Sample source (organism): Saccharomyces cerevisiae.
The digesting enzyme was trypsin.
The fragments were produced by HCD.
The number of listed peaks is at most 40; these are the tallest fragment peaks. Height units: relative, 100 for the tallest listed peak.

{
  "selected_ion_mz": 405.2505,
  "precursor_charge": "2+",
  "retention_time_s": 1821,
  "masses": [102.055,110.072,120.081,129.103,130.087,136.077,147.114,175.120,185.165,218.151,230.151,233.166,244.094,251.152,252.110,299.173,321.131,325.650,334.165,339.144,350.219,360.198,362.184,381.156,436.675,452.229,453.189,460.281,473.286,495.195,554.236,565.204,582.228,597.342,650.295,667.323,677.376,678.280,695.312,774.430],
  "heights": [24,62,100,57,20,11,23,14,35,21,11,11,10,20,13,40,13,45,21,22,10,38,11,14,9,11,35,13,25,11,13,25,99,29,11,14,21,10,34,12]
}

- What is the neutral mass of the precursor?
  808.486 Da, obtained as 2 × (m/z − 1.00728).

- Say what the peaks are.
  {"imm(E)": 102.055, "imm(H)": 110.072, "y1-H2O": 129.103, "y1-NH3": 130.087, "y1": 147.114, "a2": 185.165, "y2": 218.151, "y5++": 299.173, "b3": 350.219, "y4": 460.281, "y5": 597.342}

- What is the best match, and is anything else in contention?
  LVHLEAK, high

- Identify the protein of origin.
  Mitochondrial import inner membrane translocase subunit TIM21 (TIM21, P53220), residues 184 to 190.

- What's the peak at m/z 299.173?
  The peak at m/z 299.173 is y5++: the last 5 residues (HLEAK), charge 2+.

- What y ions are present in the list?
  y1, y2, y4 and y5.

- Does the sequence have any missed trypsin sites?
  No.